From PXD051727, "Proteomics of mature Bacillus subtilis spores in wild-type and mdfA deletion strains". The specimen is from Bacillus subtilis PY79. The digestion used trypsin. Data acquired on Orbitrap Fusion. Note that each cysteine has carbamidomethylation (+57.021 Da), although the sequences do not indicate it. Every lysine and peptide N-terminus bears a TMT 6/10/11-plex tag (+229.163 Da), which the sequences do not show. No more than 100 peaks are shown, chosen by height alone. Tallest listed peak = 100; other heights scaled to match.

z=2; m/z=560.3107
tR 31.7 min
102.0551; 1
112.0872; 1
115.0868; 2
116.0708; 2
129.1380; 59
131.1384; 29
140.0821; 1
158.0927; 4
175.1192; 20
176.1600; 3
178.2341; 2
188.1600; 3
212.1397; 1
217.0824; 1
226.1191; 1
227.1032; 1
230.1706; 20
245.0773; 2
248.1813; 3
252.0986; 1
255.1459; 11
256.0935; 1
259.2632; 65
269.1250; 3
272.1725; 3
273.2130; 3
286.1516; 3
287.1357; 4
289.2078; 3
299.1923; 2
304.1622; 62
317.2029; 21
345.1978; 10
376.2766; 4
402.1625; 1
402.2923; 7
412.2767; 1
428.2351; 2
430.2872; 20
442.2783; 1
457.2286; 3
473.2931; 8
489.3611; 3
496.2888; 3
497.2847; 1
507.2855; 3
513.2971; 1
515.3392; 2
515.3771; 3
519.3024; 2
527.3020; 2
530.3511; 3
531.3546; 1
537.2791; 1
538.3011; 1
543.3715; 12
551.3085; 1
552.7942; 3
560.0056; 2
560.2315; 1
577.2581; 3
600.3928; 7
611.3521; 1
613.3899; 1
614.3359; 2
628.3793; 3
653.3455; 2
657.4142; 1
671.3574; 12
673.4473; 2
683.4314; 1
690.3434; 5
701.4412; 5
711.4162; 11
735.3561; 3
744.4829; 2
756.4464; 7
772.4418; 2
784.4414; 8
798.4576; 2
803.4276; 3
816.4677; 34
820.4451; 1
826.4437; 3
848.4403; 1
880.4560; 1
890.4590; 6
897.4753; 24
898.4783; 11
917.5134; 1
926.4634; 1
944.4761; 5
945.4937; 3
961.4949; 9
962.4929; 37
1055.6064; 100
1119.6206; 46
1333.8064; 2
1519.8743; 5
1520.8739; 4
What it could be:
  DM[+15.9949]VSGLPR | 80%
Neutral mass: 1118.607 Da
Assignments: 175.1192 [y1+] | 272.1725 [y2+] | 442.2783 [y4+] | 628.3793 [y6+] | 345.1978 [b1+] | 735.3561 [b5+] | 848.4403 [b6+] | 945.4937 [b7+] | 158.0927 [y1-NH3+] | 255.1459 [y2-NH3+] | 611.3521 [y6-NH3+] | 711.4162 [y7-CH4SO+] | 428.2351 [b2-CH4SO+] | 527.3020 [b3-CH4SO+] | 614.3359 [b4-CH4SO+] | 671.3574 [b5-CH4SO+] | 784.4414 [b6-CH4SO+] | 317.2029 [a1+] | 820.4451 [a6+] | 112.0872 [imm. R-NH3] | 230.1706 [tag ion] | 129.1380 [reporter] | 131.1384 [reporter]